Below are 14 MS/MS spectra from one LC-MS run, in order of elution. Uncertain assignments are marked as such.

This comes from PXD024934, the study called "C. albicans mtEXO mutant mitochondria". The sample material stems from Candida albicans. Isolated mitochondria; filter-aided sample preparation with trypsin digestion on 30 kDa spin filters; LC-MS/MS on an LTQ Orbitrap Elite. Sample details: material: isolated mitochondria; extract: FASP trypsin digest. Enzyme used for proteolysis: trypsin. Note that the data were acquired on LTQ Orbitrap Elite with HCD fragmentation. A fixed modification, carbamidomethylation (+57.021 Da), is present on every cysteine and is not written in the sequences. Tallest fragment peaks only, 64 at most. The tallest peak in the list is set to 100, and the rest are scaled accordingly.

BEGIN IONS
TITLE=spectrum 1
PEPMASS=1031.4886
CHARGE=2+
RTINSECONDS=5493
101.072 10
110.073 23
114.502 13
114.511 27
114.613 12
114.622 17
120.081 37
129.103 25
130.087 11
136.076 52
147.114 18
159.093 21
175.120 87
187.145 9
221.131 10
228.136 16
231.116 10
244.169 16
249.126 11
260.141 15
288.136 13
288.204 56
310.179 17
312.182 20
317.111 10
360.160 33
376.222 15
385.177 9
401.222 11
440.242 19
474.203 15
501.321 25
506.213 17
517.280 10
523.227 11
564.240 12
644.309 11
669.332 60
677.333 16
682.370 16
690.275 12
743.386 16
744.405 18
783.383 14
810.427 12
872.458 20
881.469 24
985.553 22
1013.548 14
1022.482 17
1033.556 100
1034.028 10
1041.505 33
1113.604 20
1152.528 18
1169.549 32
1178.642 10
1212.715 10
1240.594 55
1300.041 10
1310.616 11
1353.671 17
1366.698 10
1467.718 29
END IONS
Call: GSGDYLNLAQCAQEIQHR as its M+2 isotope
Estimated probability: 0.98
Runners-up: none found
Theoretical neutral mass: 2058.9541 Da | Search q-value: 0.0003
Interpreted peaks: [(175.12, "y1"), (312.18, "y2"), (440.24, "y3"), (682.37, "y5"), (810.43, "y6"), (881.47, "y7"), (1041.51, "y8"), (1169.55, "y9"), (1240.59, "y10"), (1353.67, "y11"), (677.33, "y11++"), (1467.72, "y12"), (317.11, "b4"), (1152.53, "y9-NH3"), (690.28, "b7-NH3"), (101.07, "imm Q"), (110.07, "imm H"), (136.08, "imm Y")]

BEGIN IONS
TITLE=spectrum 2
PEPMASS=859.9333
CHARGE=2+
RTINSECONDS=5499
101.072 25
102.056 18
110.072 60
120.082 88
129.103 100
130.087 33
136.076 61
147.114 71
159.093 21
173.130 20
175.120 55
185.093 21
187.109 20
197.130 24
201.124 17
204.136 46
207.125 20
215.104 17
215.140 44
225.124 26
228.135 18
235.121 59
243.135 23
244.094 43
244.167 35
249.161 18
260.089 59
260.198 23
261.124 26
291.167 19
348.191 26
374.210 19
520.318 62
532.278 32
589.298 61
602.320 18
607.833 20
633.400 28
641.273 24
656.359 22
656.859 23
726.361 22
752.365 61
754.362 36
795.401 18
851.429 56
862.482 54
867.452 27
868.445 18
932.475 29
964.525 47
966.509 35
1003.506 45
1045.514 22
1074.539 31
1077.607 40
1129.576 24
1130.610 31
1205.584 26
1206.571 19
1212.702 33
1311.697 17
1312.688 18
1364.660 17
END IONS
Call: SGDFPHLLVYGPSGSGK as its M+1 isotope
Estimated probability: 0.99
Runners-up: none found
Theoretical neutral mass: 1716.8471 Da | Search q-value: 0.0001
Interpreted peaks: [(147.11, "y1"), (204.14, "y2"), (291.17, "y3"), (348.19, "y4"), (532.28, "y6"), (589.30, "y7"), (752.37, "y8"), (851.43, "y9"), (964.53, "y10"), (1077.61, "y11"), (607.83, "y12++"), (1311.70, "y13"), (656.36, "y13++"), (260.09, "b3"), (641.27, "b6"), (754.36, "b7"), (867.45, "b8"), (966.51, "b9"), (1129.58, "b10"), (129.10, "y1-H2O"), (130.09, "y1-NH3"), (187.11, "y2-NH3"), (726.36, "a7"), (185.09, "PS internal"), (207.13, "PH-CO internal"), (235.12, "PH internal"), (110.07, "imm H"), (120.08, "imm F"), (136.08, "imm Y"), (656.86, "y13++ M+1")]

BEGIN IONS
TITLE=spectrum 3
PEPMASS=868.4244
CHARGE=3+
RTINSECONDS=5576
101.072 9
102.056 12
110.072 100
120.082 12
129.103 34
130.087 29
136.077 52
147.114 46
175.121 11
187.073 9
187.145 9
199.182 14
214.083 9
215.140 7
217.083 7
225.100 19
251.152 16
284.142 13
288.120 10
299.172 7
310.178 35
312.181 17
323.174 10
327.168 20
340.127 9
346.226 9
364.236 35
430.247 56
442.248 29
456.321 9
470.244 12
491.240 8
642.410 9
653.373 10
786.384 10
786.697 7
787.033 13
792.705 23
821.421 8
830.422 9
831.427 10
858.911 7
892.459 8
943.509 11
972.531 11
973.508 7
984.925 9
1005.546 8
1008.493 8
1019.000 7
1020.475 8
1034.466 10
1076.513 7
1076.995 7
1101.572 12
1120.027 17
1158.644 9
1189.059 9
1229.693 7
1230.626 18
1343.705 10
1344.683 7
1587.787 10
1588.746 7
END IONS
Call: ILHSDGYTQDELEEYRPFVYK as its M+1 isotope
Estimated probability: 0.99
Runners-up: none found
Theoretical neutral mass: 2601.2387 Da | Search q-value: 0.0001
Interpreted peaks: [(147.11, "y1"), (310.18, "y2"), (653.37, "y5"), (972.53, "y7"), (1101.57, "y8"), (1230.63, "y9"), (1343.71, "y10"), (1587.79, "y12"), (1019.00, "y16++"), (1076.51, "y17++"), (1120.03, "y18++"), (792.71, "y19+++"), (364.24, "b3"), (786.38, "b7"), (129.10, "y1-H2O"), (130.09, "y1-NH3"), (346.23, "b3-H2O"), (199.18, "a2"), (225.10, "HS internal"), (251.15, "LH internal"), (340.13, "HSD internal"), (101.07, "imm Q"), (102.06, "imm E"), (110.07, "imm H"), (120.08, "imm F"), (136.08, "imm Y")]

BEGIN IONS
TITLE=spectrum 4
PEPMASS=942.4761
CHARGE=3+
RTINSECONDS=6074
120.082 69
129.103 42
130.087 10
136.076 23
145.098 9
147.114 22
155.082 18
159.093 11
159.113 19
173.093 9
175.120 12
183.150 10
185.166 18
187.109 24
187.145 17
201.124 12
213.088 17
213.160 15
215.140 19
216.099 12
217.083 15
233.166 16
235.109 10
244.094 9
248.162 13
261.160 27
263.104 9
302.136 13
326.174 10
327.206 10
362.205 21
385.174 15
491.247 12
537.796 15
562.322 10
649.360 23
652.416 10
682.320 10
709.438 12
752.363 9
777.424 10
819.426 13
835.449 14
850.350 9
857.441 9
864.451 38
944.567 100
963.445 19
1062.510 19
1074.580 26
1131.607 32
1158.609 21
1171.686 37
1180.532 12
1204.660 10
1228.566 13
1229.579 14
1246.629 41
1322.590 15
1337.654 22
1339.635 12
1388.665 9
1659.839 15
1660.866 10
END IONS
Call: FDDTKENLVSVDTIDGPISQSSINTK as its M+2 isotope
Estimated probability: 0.99
Runners-up: none found
Theoretical neutral mass: 2822.3822 Da | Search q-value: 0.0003
Interpreted peaks: [(147.11, "y1"), (248.16, "y2"), (362.21, "y3"), (562.32, "y5"), (649.36, "y6"), (777.42, "y7"), (864.45, "y8"), (1074.58, "y10"), (537.80, "y10++"), (1131.61, "y11"), (1246.63, "y12"), (263.10, "b2"), (850.35, "b7"), (963.45, "b8"), (1062.51, "b9"), (682.32, "b12++"), (129.10, "y1-H2O"), (130.09, "y1-NH3"), (173.09, "y3-NH3++"), (235.11, "a2"), (302.14, "SVD internal"), (327.21, "NLV internal"), (120.08, "imm F")]

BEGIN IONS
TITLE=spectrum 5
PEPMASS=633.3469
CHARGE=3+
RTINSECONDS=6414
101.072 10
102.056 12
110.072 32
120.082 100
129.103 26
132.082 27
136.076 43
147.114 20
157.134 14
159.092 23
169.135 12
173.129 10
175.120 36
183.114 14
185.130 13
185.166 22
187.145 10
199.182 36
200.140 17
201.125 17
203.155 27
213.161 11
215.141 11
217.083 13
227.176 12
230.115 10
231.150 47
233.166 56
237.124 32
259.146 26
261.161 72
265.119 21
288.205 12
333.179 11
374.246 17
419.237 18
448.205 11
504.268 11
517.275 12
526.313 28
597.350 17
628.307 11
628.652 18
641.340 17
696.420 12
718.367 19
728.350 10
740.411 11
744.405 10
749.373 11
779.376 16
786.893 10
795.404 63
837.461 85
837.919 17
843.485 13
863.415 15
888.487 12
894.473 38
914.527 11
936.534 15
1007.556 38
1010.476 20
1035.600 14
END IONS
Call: HIFNQETLAFVATLHR as its M+1 isotope
Estimated probability: 0.80
Runners-up: none found
Interpreted peaks: [(175.12, "y1"), (526.31, "y4"), (597.35, "y5"), (696.42, "y6"), (843.49, "y7"), (914.53, "y8"), (101.07, "imm Q"), (102.06, "imm E"), (110.07, "imm H"), (120.08, "imm F")]

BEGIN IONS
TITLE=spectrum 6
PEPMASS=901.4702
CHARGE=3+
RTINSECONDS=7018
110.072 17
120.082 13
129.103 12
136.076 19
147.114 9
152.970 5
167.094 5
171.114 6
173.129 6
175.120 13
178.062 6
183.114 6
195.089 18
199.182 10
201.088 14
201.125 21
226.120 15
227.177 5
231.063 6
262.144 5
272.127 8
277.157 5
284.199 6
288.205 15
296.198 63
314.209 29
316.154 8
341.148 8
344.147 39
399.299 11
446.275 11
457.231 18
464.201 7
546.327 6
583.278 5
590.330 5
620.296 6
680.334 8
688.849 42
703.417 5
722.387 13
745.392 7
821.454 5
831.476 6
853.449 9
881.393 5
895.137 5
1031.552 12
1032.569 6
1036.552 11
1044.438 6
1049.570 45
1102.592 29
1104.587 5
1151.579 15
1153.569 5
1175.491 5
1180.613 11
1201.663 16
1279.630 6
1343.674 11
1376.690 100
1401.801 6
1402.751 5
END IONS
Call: GHTGNVLSAIFHPHQDLILSVSDDK as its M+2 isotope
Estimated probability: 0.45
Runners-up: GHTGN[+0.9840]VLSAIFHPHQDLILSVSDDK as its M+1 isotope [0.05]
The extra dalton could be deamidation or an isotope peak.
Interpreted peaks for the first candidate: [(147.11, "y1"), (262.14, "y2"), (464.20, "y4"), (1104.59, "y10"), (195.09, "b2"), (129.10, "y1-H2O"), (167.09, "a2"), (110.07, "imm H"), (120.08, "imm F")]

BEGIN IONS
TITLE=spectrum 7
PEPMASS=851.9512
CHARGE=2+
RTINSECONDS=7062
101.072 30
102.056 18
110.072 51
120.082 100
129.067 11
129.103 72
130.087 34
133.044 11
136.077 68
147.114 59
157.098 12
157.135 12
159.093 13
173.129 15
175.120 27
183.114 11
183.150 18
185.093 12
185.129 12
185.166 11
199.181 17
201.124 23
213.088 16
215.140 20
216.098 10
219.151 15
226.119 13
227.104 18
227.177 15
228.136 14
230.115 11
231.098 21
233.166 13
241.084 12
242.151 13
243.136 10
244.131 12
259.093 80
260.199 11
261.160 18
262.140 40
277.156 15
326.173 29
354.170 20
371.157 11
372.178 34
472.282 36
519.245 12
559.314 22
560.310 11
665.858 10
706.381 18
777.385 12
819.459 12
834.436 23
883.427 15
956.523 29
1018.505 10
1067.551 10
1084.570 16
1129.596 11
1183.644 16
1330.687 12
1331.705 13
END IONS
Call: EEIFVQHLFSPIDK as its M+1 isotope
Estimated probability: 0.99
Runners-up: none found
Theoretical neutral mass: 1700.8774 Da | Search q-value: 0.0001
Interpreted peaks: [(147.11, "y1"), (262.14, "y2"), (472.28, "y4"), (559.31, "y5"), (706.38, "y6"), (819.46, "y7"), (956.52, "y8"), (1084.57, "y9"), (1183.64, "y10"), (665.86, "y11++"), (259.09, "b2"), (372.18, "b3"), (519.25, "b4"), (883.43, "b7"), (129.10, "y1-H2O"), (130.09, "y1-NH3"), (244.13, "y2-H2O"), (1067.55, "y9-NH3"), (241.08, "b2-H2O"), (354.17, "b3-H2O"), (102.06, "a1"), (231.10, "a2"), (157.10, "SP-CO internal"), (185.09, "SP internal"), (215.14, "EI-CO internal"), (228.14, "VQ internal"), (233.17, "IF-CO internal"), (243.14, "EI internal"), (261.16, "IF internal"), (326.17, "PID internal"), (101.07, "imm Q"), (110.07, "imm H"), (120.08, "imm F")]

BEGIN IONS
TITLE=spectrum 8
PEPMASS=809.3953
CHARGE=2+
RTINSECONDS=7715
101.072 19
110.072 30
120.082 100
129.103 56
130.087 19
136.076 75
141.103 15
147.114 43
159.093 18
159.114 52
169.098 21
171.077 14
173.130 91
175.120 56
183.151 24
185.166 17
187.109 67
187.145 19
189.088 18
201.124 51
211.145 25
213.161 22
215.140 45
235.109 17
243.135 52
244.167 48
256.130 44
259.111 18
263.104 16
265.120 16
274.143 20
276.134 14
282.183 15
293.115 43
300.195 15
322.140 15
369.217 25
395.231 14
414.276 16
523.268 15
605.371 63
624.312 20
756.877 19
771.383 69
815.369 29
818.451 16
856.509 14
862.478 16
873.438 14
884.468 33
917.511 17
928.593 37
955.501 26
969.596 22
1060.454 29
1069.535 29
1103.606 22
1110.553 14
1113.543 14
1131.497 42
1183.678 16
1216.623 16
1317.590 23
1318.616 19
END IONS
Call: SVLSVANMGFFSSDR as its M+1 isotope
Estimated probability: 0.90
Runners-up: none found
Theoretical neutral mass: 1615.7664 Da | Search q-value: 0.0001
Interpreted peaks: [(175.12, "y1"), (815.37, "y7"), (1060.45, "y9"), (1131.50, "y10"), (1317.59, "y12"), (187.11, "b2"), (300.20, "b3"), (756.88, "y14-NH3++"), (169.10, "b2-H2O"), (282.18, "b3-H2O"), (369.22, "b4-H2O"), (159.11, "a2"), (322.14, "FSS internal"), (120.08, "imm F")]

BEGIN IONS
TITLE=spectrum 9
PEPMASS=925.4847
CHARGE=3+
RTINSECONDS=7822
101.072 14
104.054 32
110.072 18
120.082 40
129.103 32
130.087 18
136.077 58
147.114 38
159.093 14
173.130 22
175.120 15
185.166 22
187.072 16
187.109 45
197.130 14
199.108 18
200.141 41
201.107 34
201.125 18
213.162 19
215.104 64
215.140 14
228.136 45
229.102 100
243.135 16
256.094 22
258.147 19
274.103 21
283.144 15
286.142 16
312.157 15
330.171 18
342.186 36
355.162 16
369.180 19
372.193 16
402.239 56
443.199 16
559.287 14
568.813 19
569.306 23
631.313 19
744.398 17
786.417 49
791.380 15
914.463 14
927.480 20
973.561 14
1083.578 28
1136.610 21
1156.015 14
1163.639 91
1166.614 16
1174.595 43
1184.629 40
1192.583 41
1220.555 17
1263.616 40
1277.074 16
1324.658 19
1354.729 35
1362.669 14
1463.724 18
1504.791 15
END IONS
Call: SGLNIYPHVTQATDTSNIELVMAAVK as its M+2 isotope
Estimated probability: 0.40
Runners-up: none found
Interpreted peaks: [(147.11, "y1"), (973.56, "y9"), (258.15, "b3"), (372.19, "b4"), (129.10, "y1-H2O"), (130.09, "y1-NH3"), (355.16, "b4-NH3"), (631.31, "b6-NH3"), (791.38, "b15-NH3++"), (101.07, "imm Q"), (104.05, "imm M"), (110.07, "imm H"), (136.08, "imm Y")]

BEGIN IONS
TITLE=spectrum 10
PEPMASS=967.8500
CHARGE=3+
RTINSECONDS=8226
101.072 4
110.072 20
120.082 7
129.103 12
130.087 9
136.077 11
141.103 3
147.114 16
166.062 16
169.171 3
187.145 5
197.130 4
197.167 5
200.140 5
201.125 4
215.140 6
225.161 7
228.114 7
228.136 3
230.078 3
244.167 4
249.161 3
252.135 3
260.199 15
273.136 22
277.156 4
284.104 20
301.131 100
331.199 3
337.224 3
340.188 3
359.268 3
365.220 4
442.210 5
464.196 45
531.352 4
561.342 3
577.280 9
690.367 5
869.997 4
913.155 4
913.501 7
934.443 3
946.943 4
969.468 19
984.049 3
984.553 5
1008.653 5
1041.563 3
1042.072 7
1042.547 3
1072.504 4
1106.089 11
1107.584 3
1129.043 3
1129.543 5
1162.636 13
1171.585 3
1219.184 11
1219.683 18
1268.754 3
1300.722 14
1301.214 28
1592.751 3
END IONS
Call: YHYLLEDLDEQGRPYPPGLITAVIK as its M+1 isotope
Estimated probability: 0.99
Runners-up: none found
Theoretical neutral mass: 2899.5120 Da | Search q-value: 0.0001
Interpreted peaks: [(147.11, "y1"), (260.20, "y2"), (359.27, "y3"), (531.35, "y5"), (1008.65, "y10"), (1268.75, "y12"), (870.00, "y16++"), (984.05, "y18++"), (1041.56, "y19++"), (1106.09, "y20++"), (1162.64, "y21++"), (1219.18, "y22++"), (1300.72, "y23++"), (301.13, "b2"), (464.20, "b3"), (577.28, "b4"), (690.37, "b5"), (934.44, "b7"), (946.94, "b15++"), (1072.50, "b18++"), (1129.04, "b19++"), (129.10, "y1-H2O"), (130.09, "y1-NH3"), (273.14, "a2"), (187.15, "IT-CO internal"), (197.13, "IT-H2O internal"), (215.14, "IT internal"), (249.16, "YL-CO internal"), (252.14, "PPG internal"), (277.16, "YL internal"), (365.22, "PPGL internal"), (101.07, "imm Q"), (110.07, "imm H"), (136.08, "imm Y"), (984.55, "y18++ M+1"), (1042.07, "y19++ M+1"), (1129.54, "b19++ M+1"), (1219.68, "y22++ M+1"), (1301.21, "y23++ M+1")]

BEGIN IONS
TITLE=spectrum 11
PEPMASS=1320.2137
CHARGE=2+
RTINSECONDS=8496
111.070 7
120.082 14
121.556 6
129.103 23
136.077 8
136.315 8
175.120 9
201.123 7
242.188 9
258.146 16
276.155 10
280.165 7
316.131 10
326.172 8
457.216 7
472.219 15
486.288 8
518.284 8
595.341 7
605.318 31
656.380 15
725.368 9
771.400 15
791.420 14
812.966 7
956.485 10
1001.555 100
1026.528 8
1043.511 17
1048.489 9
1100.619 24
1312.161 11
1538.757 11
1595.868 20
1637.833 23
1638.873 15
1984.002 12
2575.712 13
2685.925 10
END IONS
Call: IKEWVDANSPGDLIVPLSVSLEEK as its M+1 isotope
Estimated probability: 0.90
Runners-up: none found
Theoretical neutral mass: 2637.3901 Da | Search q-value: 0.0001
Interpreted peaks: [(276.16, "y2"), (518.28, "y4"), (605.32, "y5"), (791.42, "y7"), (1001.56, "y9"), (1100.62, "y10"), (1595.87, "y15"), (242.19, "b2"), (656.38, "b5"), (771.40, "b6"), (956.49, "b8"), (1043.51, "b9"), (1538.76, "b14"), (1637.83, "b15"), (129.10, "y1-H2O"), (258.15, "y2-H2O"), (201.12, "LS internal"), (316.13, "EW internal"), (472.22, "WVDA internal"), (595.34, "PGDLIV internal")]

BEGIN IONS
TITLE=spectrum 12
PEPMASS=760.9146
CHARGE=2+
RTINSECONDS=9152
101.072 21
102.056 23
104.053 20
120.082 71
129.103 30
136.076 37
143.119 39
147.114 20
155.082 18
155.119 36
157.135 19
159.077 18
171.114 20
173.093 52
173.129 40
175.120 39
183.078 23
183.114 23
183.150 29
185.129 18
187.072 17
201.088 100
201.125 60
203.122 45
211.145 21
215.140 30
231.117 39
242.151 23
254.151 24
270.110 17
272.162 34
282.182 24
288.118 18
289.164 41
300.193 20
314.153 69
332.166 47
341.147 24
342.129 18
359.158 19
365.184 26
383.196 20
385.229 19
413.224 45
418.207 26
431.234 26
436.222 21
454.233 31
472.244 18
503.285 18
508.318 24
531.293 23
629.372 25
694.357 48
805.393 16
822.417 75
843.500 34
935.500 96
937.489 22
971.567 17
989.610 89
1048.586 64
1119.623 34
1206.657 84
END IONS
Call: EAISALLQYLENR as its M+1 isotope
Estimated probability: 0.99
Runners-up: none found
Theoretical neutral mass: 1518.8042 Da | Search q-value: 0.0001
Interpreted peaks: [(175.12, "y1"), (289.16, "y2"), (418.21, "y3"), (531.29, "y4"), (694.36, "y5"), (822.42, "y6"), (935.50, "y7"), (1048.59, "y8"), (1119.62, "y9"), (1206.66, "y10"), (201.09, "b2"), (472.24, "b5"), (805.39, "y6-NH3"), (183.08, "b2-H2O"), (383.20, "b4-H2O"), (454.23, "b5-H2O"), (102.06, "a1"), (173.09, "a2"), (254.15, "AIS-H2O internal"), (272.16, "AIS internal"), (101.07, "imm Q"), (136.08, "imm Y")]

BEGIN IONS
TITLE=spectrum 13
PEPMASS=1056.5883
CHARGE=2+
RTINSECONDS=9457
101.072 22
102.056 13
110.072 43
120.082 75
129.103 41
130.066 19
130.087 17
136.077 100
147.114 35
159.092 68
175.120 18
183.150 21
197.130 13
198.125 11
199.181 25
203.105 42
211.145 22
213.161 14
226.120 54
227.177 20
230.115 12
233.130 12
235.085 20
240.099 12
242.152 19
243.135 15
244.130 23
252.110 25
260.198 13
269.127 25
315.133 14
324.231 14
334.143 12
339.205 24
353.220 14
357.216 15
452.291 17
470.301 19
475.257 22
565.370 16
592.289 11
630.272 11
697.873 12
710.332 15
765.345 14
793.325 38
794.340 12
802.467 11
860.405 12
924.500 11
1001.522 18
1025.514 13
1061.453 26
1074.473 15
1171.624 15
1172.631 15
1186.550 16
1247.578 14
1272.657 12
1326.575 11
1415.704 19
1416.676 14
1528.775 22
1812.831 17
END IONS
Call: LLGSVILDEGIAENIVNDVK as its M+1 isotope
Estimated probability: 0.90
Runners-up: none found
Theoretical neutral mass: 2110.1522 Da | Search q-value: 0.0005
Interpreted peaks: [(147.11, "y1"), (475.26, "y4"), (1001.52, "y9"), (1171.62, "y11"), (1415.70, "y13"), (1528.78, "y14"), (227.18, "b2"), (470.30, "b5"), (129.10, "y1-H2O"), (130.09, "y1-NH3"), (353.22, "b4-H2O"), (452.29, "b5-H2O"), (565.37, "b6-H2O"), (199.18, "a2"), (102.06, "imm E"), (1172.63, "y11 M+1")]

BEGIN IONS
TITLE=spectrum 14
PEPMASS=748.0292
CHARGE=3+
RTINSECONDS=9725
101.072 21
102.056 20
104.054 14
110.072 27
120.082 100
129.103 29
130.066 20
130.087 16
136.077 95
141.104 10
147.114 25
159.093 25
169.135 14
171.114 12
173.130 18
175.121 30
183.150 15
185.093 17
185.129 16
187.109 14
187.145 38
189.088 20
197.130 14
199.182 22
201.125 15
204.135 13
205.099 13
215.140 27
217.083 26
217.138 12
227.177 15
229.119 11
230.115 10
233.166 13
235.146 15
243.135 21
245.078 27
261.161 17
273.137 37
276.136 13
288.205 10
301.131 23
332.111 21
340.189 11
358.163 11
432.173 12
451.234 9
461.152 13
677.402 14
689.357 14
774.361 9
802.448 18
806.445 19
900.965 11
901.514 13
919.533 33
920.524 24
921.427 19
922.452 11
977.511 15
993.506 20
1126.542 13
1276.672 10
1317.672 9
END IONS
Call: NWMLEYSPSVLFMMDHIK as its M+1 isotope
Estimated probability: 0.80
Runners-up: none found
Interpreted peaks: [(147.11, "y1"), (774.36, "y6"), (921.43, "y7"), (1317.67, "y11"), (301.13, "b2"), (432.17, "b3"), (129.10, "y1-H2O"), (130.09, "y1-NH3"), (273.14, "a2"), (102.06, "imm E"), (104.05, "imm M"), (110.07, "imm H"), (120.08, "imm F"), (136.08, "imm Y"), (159.09, "imm W")]